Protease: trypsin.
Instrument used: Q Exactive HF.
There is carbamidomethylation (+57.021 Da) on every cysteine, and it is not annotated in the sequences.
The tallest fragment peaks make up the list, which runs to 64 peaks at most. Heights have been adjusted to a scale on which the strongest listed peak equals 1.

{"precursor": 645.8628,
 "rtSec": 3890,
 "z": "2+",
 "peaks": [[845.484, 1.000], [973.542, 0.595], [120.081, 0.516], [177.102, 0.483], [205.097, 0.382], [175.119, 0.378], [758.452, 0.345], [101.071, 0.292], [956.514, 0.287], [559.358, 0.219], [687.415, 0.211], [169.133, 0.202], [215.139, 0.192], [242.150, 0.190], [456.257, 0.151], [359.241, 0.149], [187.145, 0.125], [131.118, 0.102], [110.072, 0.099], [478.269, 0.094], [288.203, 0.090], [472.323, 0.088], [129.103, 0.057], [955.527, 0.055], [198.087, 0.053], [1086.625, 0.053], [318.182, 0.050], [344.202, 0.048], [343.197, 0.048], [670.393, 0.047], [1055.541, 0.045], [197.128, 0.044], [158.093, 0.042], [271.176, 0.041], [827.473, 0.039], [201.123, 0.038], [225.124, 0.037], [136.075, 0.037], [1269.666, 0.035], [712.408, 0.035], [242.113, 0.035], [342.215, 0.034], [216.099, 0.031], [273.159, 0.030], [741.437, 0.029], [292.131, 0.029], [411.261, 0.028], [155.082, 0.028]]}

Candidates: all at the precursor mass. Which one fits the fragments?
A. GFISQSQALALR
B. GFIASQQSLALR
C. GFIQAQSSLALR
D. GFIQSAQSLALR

(D)

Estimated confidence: 99%
Fragment assignments: imm(Q) (101.071); imm(F) (120.081); y1-NH3 (158.093); y1 (175.119); a2 (177.102); int. QS-H2O (198.087); int. SL (201.123); b2 (205.097); int. QS (216.099); int. IQ (242.150); y2-NH3 (271.176); y2 (288.203); b3 (318.182); y3-NH3 (342.215); y3 (359.241); y4 (472.323); y9-H2O^2 (478.269); y5 (559.358); y6-NH3 (670.393); y6 (687.415); y7 (758.452); y8-H2O (827.473); y8 (845.484); y9-H2O (955.527); y9-NH3 (956.514); y9 (973.542); y10 (1086.625)